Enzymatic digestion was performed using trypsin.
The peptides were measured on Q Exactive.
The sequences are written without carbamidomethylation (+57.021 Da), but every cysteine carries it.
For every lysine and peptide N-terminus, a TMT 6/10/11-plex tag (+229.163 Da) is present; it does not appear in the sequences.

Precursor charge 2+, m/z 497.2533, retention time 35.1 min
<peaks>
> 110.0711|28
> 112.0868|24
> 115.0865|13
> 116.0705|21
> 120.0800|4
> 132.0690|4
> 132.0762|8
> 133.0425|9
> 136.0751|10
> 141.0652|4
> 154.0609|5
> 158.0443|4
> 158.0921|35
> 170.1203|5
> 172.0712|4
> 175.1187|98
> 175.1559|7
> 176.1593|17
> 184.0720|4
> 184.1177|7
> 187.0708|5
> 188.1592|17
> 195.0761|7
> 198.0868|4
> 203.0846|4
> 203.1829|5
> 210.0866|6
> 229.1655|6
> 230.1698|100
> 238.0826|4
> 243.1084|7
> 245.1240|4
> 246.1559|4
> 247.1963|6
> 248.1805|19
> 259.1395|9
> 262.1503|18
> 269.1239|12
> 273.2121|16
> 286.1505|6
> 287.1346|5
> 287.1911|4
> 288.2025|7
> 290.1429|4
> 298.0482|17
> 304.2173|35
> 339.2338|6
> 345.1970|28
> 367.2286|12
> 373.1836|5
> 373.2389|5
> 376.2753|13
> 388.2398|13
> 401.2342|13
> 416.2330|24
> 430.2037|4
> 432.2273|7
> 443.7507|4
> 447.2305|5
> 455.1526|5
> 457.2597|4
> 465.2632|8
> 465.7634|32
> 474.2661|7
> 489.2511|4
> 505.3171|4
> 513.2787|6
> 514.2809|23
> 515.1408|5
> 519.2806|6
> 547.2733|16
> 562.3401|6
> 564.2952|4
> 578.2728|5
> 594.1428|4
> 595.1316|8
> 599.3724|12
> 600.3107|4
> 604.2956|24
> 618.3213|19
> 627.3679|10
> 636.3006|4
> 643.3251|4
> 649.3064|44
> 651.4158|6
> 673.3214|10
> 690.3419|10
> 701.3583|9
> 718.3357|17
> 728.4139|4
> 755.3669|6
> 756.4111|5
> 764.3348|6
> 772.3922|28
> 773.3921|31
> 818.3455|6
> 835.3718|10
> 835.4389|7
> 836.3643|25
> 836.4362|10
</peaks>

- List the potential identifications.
  1. DAMGNTR (99%)

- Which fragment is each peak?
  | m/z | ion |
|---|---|
| 112.0868 | Imm-R-NH3 |
| 158.0921 | y1-NH3 |
| 175.1187 | y1 |
| 230.1698 | whole tag |
| 259.1395 | y2-NH3 |
| 345.1970 | b1 |
| 373.1836 | y3-NH3 |
| 388.2398 | a2 |
| 416.2330 | b2 |
| 430.2037 | y4-NH3 |
| 447.2305 | y4 |
| 519.2806 | a3 |
| 547.2733 | b3 |
| 578.2728 | y5 |
| 604.2956 | b4 |
| 649.3064 | y6 |
| 690.3419 | a5 |
| 718.3357 | b5 |

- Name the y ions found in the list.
  y1, y4, y5 and y6.

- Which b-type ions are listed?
  b1, b2, b3, b4 and b5.

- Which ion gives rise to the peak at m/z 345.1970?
  The ion at m/z 345.1970 is b1, corresponding to the first residue (D), charge 1+.

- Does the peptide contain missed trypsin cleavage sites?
  No missed cleavages.